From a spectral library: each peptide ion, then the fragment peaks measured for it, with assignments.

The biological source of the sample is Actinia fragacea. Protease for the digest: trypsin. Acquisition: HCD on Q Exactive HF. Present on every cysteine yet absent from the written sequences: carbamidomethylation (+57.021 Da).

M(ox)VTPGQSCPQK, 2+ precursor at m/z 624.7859
[
100.155/4
101.071/6 <imm Q>
102.055/3
110.071/8
126.054/3
127.038/3
127.086/4
129.102/18 <y1-18>
130.086/5 <y1-17>
133.042/3 <imm C(cam)>
136.075/4
147.112/10 <y1>
155.117/12
175.118/5
183.112/12 <b2-64>
195.087/7
201.122/4 <int. VT>
203.121/5
210.996/9
212.102/3
219.115/48 <a2>
226.118/7 <int. PQ>
238.118/3 <int. TPG-18>
247.110/61 <b2>
256.128/8 <int. TPG>
260.105/3
283.138/6 <int. PGQ>
284.159/21 <b3-64>
286.122/3
311.170/4
330.147/3 <b3-18>
337.185/3
348.157/35 <b3>
355.195/3 <y3-17>
372.223/19 <y3>
451.210/17 <y8^2+>
457.274/19
492.729/3 <y9-18^2+>
501.733/8 <y9^2+>
502.729/4
512.192/4
530.200/7 <int. PGQSC>
532.251/7 <y4>
561.270/4
607.268/3
619.282/8 <y5>
660.315/3
665.263/4
747.337/3 <y6>
755.305/3
793.357/10
804.362/11 <y7>
867.393/4
883.403/4 <y8-18>
884.387/4 <y8-17>
895.439/4
901.415/100 <y8>
917.408/3
984.446/3 <y9-18>
1002.462/28 <y9>
1024.478/4
1053.472/5
1111.507/4
1121.528/3
]
Assignment confidence: 0.99